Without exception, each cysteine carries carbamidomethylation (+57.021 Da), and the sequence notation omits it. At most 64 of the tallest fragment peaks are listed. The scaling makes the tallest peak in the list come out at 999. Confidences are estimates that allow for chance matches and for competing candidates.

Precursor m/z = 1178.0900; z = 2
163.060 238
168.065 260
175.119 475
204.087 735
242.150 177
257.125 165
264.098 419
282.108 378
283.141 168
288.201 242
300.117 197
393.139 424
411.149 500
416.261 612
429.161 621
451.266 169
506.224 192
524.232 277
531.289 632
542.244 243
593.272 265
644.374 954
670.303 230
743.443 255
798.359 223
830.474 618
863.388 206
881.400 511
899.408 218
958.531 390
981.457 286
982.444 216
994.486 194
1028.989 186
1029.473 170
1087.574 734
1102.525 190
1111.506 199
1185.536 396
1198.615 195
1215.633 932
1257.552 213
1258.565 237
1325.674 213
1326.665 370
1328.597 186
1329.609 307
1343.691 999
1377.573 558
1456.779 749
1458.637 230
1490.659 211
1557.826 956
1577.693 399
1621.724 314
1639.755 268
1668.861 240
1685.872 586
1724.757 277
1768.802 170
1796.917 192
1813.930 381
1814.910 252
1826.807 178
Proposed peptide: [Acetyl]-EQELQQTLQQEQSVLDQLR
Estimated probability: 0.99
Mods: acetylation on the N-terminus
Calculated monoisotopic mass: 2354.1714 Da
Precursor mass error: -2.5 ppm
Intensity explained: 63%
Backbone bonds with an ion: 17 of 18
Source protein: Plectin (PLEC, Q15149)
Precursor neutral mass: 2354.165 Da
Order not shown by the fragments: E1-Q2
Peak annotations:
1343.691	y11
1557.826	y13
644.374	y5
1215.633	y10
1456.779	y12
1087.574	y9
531.289	y4
429.161	b3
830.474	y7
416.261	y3
1685.872	y14
881.400	b7-H2O
411.149	b3-H2O
175.119	y1
958.531	y8
1813.930	y15
282.108	b2-H2O
1326.665	y11-NH3
524.232	b4-H2O
743.443	y6
542.244	b4
288.201	y2
1668.861	y14-NH3
670.303	b5
798.359	b6
899.408	b7
1325.674	y11-H2O
300.117	b2
1198.615	y10-NH3
994.486	b8-H2O
1796.917	y15-NH3
242.150	int(LQ)
257.125	int(QQ)

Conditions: Taxonomy: Homo sapiens. Recorded for this sample: strain: OVISE; material: cultured cells; genotype: ARID1A mutant with tet-inducible wild-type ARID1A; treatment: doxycycline (ARID1A induction); dose: 1 µg/ml; time: 96 h; medium: RPMI 1640 with 10% fetal calf serum. Digestion enzyme: trypsin. Fragmentation = HCD.